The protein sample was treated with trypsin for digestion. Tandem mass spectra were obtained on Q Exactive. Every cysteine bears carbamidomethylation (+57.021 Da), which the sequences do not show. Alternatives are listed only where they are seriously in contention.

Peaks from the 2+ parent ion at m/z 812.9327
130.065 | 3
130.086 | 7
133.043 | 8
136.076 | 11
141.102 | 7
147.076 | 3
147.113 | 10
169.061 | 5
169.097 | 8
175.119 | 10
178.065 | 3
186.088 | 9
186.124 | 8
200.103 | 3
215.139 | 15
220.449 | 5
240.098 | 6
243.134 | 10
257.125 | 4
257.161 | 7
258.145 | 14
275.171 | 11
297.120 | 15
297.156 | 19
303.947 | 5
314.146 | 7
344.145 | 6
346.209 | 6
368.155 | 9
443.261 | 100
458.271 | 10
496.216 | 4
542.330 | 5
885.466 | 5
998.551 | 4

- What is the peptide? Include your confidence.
  LEQGQAIDDLVPAQK
How sure: near certain, 99%

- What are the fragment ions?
  147.113 [y1], 275.171 [y2], 346.209 [y3], 443.261 [y4], 542.330 [y5], 885.466 [y8], 998.551 [y9], 243.134 [b2], 130.086 [y1-17], 257.161 [y2-18], 258.145 [y2-17], 215.139 [a2], 141.102 [int(PA-28)], 169.097 [int(PA)], 186.088 [int(QG)], 200.103 [int(QA)], 257.125 [int(GQA)], 297.156 [int(PAQ)], 314.146 [int(QGQ)], 344.145 [int(IDD)]

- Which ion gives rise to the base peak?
  Peak at m/z 443.261, assigned y4: the last 4 residues (PAQK), charge 1+.

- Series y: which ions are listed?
  y1, y2, y3, y4, y5, y8 and y9.